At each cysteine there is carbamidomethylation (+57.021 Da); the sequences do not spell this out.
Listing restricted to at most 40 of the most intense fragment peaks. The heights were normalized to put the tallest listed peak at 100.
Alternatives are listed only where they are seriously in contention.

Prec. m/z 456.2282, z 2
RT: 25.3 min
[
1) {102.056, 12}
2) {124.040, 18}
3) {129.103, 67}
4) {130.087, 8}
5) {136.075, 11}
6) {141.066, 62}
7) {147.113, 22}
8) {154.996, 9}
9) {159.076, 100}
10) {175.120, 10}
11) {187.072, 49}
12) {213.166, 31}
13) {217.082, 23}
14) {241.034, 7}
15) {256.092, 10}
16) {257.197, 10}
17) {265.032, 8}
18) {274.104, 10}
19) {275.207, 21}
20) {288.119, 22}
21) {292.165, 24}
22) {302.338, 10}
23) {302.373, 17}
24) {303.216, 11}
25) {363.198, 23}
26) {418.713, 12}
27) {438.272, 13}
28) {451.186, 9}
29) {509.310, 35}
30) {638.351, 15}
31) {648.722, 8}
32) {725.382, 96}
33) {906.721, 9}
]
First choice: GESEAYKK
Estimated probability: 0.99
Not ruled out: -
Mods: none
Precursor mass error: +2.5 ppm
Share of listed intensity explained: 75%
Cleavages seen: 6 of 7
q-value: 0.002
Organism: Saccharomyces cerevisiae
Precursor neutral mass: 910.442 Da
Specificity: one end was not made by the enzyme
Order taken from the database: G1-E2
Peak annotations: 102.056 [immonium E]; 129.103 [y1-18]; 130.087 [y1-17]; 136.075 [immonium Y]; 147.113 [y1]; 159.076 [a2]; 187.072 [b2]; 217.082 [internal-ES]; 256.092 [b3-18]; 257.197 [y2-18]; 274.104 [b3]; 275.207 [y2]; 288.119 [internal-SEA]; 292.165 [internal-YK]; 363.198 [y6^2]; 418.713 [y7-18^2]; 438.272 [y3]; 451.186 [internal-SEAY]; 509.310 [y4]; 638.351 [y5]; 725.382 [y6]

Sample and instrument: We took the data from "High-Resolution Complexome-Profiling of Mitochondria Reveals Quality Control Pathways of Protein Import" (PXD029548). The sample was taken from Saccharomyces cerevisiae. Sample details: material: isolated mitochondria; extract: digitonin-solubilised protein complexes, blue native gel slice; fraction: gel slice 113. Proteolysis: trypsin. Instrument | Orbitrap Exploris 480.